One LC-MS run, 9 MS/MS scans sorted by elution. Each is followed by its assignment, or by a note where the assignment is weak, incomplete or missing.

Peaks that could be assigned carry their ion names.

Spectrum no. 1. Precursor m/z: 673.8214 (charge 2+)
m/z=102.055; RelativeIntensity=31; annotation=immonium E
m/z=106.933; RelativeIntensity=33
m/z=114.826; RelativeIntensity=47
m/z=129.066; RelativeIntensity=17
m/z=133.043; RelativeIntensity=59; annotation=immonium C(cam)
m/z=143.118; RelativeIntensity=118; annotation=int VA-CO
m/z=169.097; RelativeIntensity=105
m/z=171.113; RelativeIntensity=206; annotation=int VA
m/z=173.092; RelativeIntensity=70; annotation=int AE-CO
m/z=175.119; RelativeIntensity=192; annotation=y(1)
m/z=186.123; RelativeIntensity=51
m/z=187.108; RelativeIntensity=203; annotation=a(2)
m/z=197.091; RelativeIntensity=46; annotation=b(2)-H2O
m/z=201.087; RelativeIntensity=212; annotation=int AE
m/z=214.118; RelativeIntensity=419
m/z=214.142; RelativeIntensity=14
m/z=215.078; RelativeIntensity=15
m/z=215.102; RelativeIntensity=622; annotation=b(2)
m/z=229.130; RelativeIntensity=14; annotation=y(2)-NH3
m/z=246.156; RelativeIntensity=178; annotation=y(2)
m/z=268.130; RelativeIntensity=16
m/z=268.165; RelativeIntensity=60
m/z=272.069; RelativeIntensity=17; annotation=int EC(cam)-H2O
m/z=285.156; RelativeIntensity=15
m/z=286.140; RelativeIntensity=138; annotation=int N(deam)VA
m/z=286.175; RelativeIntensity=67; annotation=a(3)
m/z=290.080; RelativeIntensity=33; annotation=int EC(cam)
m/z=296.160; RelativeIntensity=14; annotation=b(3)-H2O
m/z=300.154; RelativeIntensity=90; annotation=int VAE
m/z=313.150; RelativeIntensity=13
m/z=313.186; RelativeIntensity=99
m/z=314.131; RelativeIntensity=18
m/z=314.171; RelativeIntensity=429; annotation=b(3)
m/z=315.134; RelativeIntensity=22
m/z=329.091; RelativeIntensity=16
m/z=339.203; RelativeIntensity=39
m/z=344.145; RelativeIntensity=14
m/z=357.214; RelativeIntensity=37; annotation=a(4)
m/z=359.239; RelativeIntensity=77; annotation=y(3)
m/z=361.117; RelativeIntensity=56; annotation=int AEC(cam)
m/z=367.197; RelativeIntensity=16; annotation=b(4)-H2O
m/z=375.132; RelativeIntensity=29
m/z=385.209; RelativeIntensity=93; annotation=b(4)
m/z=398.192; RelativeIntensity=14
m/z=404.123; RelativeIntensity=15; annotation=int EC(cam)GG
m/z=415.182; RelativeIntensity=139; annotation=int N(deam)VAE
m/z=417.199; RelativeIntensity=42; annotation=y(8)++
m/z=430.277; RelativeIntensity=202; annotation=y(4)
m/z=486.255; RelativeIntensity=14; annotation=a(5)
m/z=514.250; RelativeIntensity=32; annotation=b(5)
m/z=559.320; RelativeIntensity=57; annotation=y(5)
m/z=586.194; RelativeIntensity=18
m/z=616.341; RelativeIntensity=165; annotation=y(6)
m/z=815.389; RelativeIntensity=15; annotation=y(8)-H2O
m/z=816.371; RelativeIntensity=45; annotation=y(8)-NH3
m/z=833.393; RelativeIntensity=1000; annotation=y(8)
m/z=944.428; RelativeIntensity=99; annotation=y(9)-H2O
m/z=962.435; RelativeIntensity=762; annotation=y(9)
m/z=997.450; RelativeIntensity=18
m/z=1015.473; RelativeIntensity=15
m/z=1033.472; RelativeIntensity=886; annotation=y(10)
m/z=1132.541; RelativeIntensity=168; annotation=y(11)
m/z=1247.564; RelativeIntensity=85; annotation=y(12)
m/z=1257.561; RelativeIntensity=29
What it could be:
1. VN(deam)VAEC(cam)GGEALAR | 99%
Explained intensity: 86%

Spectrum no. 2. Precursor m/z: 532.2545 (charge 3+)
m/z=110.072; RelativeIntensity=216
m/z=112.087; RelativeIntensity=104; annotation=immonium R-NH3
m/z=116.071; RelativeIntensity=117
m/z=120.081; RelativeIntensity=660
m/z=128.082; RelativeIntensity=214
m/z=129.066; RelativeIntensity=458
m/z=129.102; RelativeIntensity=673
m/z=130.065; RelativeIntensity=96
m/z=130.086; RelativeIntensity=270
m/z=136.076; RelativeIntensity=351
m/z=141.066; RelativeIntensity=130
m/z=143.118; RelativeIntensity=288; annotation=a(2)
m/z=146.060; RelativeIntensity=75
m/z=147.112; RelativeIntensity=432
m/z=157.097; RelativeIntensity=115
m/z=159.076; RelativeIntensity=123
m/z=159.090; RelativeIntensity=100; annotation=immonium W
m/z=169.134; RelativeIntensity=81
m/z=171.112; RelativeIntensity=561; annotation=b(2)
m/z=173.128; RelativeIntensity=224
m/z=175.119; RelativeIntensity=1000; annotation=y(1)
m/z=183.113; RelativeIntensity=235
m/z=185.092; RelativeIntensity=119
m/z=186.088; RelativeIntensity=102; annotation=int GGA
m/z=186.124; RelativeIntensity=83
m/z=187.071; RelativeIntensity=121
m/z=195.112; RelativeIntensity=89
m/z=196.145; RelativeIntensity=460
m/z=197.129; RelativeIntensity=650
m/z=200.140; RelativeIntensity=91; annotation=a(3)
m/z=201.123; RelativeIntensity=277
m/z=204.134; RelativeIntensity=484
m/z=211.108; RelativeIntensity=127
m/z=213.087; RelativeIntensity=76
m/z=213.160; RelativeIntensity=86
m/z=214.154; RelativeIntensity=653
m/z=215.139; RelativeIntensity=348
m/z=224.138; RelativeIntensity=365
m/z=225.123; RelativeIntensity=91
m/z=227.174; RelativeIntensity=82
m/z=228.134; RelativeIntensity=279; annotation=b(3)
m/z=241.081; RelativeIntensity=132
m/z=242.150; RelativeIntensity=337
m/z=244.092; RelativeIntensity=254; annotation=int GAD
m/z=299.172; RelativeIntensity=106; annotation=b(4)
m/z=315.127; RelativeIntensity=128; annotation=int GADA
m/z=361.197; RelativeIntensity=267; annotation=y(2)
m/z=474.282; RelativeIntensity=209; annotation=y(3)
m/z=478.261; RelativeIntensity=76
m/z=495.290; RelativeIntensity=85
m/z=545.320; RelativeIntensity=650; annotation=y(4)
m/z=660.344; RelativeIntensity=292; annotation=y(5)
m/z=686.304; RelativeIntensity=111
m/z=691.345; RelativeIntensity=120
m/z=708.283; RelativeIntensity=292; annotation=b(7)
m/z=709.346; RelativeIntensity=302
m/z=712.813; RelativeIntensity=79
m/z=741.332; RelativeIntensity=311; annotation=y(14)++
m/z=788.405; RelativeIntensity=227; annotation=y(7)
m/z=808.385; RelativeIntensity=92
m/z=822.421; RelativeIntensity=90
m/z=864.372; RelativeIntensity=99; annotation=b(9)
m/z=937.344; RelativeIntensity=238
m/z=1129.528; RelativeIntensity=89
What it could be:
1. LGGAEEEVGADALWR plus a sodium ion in place of a proton (+21.982 Da), site not determined | 90%
Taxon: Taeniopygia guttata

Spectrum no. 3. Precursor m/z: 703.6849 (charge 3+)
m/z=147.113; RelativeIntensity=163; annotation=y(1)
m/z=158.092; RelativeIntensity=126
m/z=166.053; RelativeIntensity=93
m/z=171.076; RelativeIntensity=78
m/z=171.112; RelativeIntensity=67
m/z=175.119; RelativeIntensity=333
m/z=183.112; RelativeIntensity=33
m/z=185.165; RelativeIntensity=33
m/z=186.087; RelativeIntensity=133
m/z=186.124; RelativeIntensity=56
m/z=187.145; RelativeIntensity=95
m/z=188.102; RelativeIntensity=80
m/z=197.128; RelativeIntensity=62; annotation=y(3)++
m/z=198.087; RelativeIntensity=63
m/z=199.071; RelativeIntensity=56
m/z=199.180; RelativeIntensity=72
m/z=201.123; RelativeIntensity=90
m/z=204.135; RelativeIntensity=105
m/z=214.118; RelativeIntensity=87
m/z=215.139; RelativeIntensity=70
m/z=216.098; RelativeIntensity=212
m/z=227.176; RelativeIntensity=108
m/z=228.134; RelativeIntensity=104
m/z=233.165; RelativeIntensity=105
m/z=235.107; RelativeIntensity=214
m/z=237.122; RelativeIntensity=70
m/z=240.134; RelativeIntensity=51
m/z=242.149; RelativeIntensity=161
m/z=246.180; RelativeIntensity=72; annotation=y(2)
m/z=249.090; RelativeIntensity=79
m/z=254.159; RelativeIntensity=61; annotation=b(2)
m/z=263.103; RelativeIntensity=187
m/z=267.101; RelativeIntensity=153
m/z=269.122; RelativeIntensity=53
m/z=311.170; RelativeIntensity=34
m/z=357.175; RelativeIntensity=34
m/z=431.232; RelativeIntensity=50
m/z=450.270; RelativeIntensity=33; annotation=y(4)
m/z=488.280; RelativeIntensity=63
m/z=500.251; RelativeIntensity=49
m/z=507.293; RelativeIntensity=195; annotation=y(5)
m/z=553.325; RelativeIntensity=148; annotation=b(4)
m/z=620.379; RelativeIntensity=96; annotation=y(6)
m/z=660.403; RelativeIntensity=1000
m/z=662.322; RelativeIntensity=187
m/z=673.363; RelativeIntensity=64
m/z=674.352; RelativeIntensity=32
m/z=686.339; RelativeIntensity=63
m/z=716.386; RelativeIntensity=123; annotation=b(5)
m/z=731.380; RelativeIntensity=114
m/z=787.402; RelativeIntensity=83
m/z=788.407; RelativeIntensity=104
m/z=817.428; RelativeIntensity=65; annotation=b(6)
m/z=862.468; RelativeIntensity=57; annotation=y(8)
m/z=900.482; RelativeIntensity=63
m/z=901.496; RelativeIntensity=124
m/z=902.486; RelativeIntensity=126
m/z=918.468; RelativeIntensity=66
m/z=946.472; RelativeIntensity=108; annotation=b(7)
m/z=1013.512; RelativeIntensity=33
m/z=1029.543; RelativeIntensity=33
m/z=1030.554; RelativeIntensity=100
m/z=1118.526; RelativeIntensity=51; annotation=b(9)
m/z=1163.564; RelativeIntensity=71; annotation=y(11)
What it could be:
1. RPWLYTEN(deam)GENQIGGFVK | 95%
Explained intensity: 19%
Taxon: Taeniopygia guttata

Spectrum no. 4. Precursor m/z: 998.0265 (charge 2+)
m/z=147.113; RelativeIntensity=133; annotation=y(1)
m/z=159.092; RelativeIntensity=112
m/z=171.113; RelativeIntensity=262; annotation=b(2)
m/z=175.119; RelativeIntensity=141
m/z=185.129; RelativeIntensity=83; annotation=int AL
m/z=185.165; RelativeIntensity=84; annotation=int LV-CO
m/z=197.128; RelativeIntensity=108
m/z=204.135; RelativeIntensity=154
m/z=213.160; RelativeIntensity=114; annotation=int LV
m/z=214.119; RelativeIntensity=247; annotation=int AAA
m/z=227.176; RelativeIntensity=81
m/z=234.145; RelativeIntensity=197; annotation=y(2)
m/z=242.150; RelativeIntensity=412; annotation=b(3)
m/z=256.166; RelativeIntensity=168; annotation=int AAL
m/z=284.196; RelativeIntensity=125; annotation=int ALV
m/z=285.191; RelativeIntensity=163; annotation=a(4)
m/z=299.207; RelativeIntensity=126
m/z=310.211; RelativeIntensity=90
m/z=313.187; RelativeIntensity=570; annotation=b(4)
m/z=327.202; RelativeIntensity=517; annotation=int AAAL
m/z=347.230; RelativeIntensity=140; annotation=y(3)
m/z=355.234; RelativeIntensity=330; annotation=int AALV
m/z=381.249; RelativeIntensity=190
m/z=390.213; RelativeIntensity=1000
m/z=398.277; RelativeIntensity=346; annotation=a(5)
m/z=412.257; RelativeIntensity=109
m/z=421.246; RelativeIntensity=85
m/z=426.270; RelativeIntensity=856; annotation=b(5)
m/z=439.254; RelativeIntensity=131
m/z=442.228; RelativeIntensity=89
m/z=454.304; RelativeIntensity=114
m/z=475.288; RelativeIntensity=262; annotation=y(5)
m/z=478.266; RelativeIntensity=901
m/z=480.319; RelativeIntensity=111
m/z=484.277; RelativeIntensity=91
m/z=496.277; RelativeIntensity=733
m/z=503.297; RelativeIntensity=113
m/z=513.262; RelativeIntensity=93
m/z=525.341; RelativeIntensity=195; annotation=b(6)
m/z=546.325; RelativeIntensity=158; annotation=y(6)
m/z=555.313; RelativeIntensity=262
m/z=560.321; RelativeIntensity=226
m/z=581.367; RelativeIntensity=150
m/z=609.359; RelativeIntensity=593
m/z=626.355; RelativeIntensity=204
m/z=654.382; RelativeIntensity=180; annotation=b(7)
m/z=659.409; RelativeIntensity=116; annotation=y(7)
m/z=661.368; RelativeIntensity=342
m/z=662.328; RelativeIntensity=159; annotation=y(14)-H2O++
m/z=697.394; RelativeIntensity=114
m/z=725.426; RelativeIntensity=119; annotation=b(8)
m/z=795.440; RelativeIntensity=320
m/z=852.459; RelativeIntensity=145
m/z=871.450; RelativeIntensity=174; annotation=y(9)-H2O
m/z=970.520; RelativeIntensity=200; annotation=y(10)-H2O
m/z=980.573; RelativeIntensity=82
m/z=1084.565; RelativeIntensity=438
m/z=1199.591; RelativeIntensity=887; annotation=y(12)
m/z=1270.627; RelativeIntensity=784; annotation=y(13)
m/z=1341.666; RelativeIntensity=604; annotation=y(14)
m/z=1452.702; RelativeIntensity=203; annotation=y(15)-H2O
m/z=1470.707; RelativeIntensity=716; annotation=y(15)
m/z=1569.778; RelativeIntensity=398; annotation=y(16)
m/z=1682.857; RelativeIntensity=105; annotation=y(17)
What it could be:
1. VAAALVEAANN(-nh3)VDDLAGALSK | 35%
2. VAAALVEAAN(-nh3)NVDDLAGALSK | 35%

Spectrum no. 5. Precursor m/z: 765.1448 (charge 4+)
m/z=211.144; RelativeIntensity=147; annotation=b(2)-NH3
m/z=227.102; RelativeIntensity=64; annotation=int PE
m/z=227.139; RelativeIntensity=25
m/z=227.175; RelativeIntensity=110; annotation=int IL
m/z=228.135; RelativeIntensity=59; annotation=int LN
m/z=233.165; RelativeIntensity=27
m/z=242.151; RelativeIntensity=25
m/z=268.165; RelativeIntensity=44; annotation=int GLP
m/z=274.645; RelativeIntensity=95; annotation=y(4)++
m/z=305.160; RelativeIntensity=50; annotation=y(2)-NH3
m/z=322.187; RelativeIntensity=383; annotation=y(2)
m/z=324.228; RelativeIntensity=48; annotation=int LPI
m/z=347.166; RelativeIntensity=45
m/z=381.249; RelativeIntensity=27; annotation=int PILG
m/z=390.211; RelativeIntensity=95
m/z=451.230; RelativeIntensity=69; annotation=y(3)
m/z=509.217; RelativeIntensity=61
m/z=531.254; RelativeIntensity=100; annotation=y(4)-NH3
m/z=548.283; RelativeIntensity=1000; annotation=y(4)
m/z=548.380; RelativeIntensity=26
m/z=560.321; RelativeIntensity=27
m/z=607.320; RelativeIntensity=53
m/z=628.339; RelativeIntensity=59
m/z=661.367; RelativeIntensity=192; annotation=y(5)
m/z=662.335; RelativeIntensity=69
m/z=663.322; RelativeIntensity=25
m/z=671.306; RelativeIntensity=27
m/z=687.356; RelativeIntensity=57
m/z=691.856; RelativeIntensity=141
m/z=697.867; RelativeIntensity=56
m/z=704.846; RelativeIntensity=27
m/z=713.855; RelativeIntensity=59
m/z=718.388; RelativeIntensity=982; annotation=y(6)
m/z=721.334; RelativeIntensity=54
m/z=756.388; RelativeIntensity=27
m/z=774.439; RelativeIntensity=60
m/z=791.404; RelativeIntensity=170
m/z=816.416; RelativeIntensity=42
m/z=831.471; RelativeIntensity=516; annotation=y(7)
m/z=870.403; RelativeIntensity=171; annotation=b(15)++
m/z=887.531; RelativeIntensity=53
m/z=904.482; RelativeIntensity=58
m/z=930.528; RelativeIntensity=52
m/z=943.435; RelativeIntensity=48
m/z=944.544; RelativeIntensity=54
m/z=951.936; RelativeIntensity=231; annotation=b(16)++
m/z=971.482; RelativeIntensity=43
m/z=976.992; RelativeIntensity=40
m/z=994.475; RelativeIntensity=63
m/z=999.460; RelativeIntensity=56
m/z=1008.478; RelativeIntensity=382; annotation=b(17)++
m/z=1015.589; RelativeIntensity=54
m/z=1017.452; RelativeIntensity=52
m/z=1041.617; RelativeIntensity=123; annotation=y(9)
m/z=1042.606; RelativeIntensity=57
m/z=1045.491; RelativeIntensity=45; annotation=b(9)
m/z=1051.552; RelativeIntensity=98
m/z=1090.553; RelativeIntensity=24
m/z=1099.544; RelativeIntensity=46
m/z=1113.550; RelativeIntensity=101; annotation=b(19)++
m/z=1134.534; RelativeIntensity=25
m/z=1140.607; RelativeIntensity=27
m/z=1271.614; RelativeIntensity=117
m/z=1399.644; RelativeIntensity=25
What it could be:
1. KVEQM(ox)IANDNSLNHEYLPILGLPEFR via the M+1 peak | 90%
Explained intensity: 69%
Taxon: Taeniopygia guttata

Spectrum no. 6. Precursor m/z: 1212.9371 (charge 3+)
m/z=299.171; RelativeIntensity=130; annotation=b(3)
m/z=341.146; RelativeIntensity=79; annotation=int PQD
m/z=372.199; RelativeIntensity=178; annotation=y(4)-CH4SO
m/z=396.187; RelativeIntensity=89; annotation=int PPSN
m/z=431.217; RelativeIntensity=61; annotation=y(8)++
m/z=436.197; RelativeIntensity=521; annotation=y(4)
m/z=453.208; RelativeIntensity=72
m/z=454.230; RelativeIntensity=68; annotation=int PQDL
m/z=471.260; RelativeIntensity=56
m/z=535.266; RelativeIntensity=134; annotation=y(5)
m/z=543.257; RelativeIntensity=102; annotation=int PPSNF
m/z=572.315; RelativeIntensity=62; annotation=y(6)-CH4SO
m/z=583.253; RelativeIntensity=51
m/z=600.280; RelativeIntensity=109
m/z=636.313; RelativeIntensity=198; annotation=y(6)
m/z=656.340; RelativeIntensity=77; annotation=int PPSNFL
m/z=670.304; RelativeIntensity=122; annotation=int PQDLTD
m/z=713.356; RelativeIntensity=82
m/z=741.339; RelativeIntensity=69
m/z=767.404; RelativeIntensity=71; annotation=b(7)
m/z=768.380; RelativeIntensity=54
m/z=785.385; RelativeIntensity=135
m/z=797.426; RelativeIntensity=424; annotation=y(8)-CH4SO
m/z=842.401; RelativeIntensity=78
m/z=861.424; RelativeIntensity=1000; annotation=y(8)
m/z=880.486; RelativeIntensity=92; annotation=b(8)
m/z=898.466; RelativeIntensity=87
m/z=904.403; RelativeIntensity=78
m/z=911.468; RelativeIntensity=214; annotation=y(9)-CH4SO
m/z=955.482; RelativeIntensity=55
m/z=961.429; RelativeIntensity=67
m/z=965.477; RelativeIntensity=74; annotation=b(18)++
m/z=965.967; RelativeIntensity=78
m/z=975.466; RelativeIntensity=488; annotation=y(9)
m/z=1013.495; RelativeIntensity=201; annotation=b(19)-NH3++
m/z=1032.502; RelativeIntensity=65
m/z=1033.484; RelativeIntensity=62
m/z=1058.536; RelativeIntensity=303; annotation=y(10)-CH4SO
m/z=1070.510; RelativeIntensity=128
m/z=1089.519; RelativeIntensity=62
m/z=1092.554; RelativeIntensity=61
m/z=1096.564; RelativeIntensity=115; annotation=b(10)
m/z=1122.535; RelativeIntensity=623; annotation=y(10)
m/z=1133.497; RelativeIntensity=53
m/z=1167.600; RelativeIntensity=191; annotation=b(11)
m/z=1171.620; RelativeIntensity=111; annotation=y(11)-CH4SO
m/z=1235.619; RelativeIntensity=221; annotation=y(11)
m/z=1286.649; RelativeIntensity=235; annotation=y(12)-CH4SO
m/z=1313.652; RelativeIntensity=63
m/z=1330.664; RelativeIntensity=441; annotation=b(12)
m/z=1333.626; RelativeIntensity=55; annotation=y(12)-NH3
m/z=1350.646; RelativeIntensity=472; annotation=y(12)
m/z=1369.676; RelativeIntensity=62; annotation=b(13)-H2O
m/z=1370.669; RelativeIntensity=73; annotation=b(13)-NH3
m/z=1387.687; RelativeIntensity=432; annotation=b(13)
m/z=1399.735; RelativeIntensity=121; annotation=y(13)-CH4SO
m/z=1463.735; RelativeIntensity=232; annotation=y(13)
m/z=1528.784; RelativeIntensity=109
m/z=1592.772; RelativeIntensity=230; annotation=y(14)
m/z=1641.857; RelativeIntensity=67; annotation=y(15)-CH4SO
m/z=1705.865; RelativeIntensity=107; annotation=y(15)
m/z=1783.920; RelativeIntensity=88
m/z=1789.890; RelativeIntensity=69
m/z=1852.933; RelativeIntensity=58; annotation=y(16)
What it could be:
1. LNAKPQDLTDAYGPPSNFLEIDIFNPQTVGM(ox)GR via the M+2 peak | 95%
Explained intensity: 82%
Taxon: Taeniopygia guttata

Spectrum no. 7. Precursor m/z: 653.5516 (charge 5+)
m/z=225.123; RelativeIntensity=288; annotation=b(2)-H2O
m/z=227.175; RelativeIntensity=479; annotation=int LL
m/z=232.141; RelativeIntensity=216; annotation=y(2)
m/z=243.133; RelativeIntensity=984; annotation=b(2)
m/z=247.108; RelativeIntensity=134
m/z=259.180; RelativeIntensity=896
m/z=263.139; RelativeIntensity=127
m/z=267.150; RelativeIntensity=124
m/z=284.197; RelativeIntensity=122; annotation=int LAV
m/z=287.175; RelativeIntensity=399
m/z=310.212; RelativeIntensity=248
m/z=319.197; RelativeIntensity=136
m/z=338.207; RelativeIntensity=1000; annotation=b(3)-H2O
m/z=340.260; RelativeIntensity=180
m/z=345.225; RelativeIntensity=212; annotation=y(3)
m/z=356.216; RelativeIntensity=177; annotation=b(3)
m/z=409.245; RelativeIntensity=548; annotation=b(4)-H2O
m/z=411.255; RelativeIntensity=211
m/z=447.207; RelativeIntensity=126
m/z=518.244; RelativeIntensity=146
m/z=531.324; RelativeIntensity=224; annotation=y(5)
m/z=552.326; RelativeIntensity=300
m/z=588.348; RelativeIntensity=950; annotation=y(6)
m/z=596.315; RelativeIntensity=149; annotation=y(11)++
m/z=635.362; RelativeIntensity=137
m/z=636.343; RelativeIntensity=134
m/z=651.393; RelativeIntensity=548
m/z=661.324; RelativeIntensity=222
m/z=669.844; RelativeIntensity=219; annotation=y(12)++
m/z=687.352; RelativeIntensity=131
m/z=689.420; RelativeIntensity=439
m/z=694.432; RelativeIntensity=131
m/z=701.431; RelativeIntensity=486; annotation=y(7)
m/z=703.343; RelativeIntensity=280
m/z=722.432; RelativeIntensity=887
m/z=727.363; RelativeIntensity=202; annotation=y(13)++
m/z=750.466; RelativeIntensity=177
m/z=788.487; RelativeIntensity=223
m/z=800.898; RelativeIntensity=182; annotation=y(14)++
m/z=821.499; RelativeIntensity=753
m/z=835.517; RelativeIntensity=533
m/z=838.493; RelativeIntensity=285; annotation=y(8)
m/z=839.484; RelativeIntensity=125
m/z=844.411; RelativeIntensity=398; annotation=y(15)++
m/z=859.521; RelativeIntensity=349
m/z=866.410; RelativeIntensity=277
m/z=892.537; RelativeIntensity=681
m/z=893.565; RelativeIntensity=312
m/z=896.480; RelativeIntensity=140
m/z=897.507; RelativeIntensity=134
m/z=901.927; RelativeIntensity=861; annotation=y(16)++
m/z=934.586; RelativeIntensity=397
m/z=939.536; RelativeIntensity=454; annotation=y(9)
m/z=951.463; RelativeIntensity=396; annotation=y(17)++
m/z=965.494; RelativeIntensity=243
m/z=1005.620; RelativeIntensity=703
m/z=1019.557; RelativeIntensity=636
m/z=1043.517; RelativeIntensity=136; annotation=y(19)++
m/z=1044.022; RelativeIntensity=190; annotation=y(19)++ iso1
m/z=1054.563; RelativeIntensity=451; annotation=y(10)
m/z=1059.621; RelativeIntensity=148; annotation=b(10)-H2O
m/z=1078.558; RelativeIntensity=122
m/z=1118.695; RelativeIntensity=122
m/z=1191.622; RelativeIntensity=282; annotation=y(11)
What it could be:
1. ELLAVIRPNAVALVDSFDFHDTHLGSVLGR via the M+2 peak | 80%
2. ELLAVIRPN(deam)AVALVDSFDFHDTHLGSVLGR via the M+1 peak | 20%
Taxon: Taeniopygia guttata

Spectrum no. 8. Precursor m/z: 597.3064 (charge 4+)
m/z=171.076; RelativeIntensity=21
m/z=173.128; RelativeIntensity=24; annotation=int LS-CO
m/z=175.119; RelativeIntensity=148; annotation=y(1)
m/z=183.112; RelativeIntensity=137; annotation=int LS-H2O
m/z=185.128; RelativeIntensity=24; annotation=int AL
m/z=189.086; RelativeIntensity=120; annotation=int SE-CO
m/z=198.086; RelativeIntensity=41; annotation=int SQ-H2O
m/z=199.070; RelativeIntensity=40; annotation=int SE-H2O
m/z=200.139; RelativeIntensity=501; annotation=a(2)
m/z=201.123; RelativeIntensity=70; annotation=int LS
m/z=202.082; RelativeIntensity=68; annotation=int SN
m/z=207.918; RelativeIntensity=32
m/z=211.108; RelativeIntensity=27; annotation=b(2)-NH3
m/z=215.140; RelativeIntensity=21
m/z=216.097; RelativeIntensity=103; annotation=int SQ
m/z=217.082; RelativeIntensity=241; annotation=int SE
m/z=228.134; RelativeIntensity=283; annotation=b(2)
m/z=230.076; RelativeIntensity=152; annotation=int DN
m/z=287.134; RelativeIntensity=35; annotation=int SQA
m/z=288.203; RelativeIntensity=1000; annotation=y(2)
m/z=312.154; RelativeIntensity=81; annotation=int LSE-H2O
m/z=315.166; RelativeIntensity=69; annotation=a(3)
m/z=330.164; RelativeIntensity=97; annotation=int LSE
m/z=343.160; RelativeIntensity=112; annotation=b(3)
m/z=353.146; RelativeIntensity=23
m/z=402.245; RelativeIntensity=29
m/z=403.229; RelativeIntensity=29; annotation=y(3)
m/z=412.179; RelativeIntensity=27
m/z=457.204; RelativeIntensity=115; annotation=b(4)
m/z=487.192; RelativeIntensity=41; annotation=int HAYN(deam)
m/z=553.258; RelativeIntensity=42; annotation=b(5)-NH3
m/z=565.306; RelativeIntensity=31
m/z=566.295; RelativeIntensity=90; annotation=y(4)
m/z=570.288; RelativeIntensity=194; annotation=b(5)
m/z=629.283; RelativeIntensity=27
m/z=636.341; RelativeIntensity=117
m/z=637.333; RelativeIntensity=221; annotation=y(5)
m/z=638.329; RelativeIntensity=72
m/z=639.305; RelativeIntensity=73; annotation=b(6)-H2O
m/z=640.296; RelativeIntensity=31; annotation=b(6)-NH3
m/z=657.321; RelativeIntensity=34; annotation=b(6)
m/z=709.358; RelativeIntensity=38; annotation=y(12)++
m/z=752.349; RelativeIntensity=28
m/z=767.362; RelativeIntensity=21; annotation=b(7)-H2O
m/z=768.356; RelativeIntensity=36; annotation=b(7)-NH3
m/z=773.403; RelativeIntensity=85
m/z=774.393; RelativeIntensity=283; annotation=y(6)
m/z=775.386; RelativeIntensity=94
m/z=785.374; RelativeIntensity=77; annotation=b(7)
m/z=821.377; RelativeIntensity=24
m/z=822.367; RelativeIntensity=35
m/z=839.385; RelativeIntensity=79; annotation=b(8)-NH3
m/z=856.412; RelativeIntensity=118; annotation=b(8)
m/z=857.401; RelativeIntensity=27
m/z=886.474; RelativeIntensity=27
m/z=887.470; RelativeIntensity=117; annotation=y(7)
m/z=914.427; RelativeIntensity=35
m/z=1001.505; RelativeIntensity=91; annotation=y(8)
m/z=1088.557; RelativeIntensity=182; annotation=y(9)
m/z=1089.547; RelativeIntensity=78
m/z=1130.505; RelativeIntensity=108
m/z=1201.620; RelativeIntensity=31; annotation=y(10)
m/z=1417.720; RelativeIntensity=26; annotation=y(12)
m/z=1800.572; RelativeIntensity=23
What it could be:
1. NLDNLSQALSELSNLHAYN(deam)LR | 99%
Explained intensity: 85%
Taxon: Taeniopygia guttata

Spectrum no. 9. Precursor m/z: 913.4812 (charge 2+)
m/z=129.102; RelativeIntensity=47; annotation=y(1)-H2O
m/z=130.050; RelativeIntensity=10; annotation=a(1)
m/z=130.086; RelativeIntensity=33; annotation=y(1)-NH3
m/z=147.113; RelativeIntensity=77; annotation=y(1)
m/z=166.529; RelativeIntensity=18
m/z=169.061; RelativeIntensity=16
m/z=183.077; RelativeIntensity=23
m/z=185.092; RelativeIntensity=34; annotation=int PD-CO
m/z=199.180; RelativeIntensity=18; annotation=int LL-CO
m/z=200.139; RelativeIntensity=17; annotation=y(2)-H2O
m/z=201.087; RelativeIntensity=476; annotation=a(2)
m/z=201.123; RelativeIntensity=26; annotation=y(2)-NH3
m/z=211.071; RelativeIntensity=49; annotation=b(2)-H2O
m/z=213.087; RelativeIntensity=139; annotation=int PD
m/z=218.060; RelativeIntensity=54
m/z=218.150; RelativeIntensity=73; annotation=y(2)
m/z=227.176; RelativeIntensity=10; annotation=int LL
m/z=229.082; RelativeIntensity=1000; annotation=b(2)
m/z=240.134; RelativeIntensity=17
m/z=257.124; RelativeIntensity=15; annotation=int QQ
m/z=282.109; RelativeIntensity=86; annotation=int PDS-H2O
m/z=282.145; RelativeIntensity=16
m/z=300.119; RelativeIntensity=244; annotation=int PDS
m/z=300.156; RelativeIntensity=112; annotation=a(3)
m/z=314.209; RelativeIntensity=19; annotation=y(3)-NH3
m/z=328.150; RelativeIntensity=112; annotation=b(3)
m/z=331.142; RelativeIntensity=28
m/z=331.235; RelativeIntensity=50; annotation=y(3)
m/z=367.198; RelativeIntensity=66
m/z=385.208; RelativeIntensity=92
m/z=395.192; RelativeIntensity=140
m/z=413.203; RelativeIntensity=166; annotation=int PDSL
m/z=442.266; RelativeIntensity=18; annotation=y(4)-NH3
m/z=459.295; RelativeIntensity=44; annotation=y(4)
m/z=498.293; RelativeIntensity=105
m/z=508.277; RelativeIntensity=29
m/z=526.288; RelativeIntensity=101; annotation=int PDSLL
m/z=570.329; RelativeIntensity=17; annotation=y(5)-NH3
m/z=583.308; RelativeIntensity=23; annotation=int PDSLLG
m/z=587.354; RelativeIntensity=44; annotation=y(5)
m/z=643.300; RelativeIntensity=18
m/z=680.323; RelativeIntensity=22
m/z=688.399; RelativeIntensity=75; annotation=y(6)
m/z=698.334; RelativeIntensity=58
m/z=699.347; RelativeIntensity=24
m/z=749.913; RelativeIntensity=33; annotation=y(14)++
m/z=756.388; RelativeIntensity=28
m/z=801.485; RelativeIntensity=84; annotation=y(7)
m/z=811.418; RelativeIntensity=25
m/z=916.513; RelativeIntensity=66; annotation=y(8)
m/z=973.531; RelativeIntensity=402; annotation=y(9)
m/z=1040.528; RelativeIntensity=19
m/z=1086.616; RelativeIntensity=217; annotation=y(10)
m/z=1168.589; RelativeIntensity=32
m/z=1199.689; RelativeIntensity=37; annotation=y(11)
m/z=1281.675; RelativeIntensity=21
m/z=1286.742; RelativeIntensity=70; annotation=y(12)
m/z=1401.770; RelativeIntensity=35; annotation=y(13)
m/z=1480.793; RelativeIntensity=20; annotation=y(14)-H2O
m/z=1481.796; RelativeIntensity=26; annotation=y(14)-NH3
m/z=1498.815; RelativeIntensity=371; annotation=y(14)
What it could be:
1. (ac)-DAVPDSLLGDLTQQLAK | 85%
Explained intensity: 84%

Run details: The sample was obtained from Taeniopygia guttata. The sample: run type: fraction series; extract: RIPA buffer protein extract, SDS-PAGE in-gel tryptic digest. The proteins underwent trypsin digestion. Instrument used: Q Exactive. Fragmentation used: HCD.